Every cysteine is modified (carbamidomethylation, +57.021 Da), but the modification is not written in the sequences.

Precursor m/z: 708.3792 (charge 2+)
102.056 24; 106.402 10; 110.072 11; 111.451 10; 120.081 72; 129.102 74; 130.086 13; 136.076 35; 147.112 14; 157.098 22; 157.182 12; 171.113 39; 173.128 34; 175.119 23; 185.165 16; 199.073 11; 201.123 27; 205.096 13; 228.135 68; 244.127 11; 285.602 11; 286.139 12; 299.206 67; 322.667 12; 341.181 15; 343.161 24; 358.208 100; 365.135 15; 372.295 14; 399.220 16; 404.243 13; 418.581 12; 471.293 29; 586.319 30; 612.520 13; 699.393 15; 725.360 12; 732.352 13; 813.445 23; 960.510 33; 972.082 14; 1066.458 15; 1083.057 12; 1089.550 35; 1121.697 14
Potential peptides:
1. LGGVEFNIDLPNK (high, 99%)
PTMs: none
Elemental formula: C64H102N16O20
Explained intensity: 59%
Backbone bonds with an ion: 10 of 12
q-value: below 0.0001
Organism: Mus musculus
Order taken from the database: L1-G2, P11-N12
Assigned peaks:
102.056  imm E
120.081  imm F
129.102  y1-H2O
130.086  y1-NH3
147.112  y1
157.098  GV internal
171.113  b2
228.135  b3
244.127  y2-NH3
286.139  GVE internal
341.181  y3-NH3
343.161  NID internal
358.208  y3
471.293  y4
586.319  y5
699.393  y6
813.445  y7
960.510  y8
1089.550  y9

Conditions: The sample was obtained from Mus musculus. Retinal proteomes of inherited retinal degeneration mouse models were compared with age- and sex-matched wild-type mice to find shared disease pathways and possible drug targets in retinitis pigmentosa. This set holds the rd10 cohort reared in darkness to postnatal day 28, then moved to cyclic light and sampled at postnatal day 38, with 6 rd10 and 6 wild-type retinas analysed by data-dependent acquisition. The sample: material: retina; genotype: wild type; health: healthy; time: postnatal day 38; setting: dark rearing to postnatal day 28, then cyclic light rearing for 9 days; sex: male. For digestion, trypsin was used. Setup: Q Exactive, HCD.